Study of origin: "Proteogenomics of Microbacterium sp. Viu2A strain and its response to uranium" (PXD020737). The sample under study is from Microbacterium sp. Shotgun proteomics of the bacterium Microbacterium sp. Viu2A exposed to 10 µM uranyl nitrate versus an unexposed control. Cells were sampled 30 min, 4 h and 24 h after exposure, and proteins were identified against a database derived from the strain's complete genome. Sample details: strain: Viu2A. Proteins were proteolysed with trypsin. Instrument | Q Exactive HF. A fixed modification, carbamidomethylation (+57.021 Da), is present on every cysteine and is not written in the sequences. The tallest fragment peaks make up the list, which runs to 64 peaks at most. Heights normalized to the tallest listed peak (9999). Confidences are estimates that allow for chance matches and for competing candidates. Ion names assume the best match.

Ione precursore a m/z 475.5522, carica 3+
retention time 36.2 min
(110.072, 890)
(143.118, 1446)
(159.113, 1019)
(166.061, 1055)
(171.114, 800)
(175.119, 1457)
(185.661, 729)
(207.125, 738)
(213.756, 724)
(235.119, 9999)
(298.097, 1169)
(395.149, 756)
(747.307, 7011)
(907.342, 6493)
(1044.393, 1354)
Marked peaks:
y1 +R	175.119
y6	747.307
y7 +C	907.342
y8 +H	1044.393
b2 +IG	171.114
a2	143.118
PH-CO internal	207.125
PH internal	235.119
HC internal	298.097
PHC internal	395.149
imm(H)	110.072
Top candidate: IGIPHCPECGER, probability 90%
Modifications: only the fixed ones | Chemical formula: C58H93N19O19S2 | Theoretical neutral mass: 1423.6337 Da | Precursor error: +0.8 ppm | Intensity explained: 90% | Backbone bonds with an ion: 5 of 11 | Precursor neutral mass: 1423.635 Da | Order not fixed by the main ion series: I1-G2, I3-P4, P7-E11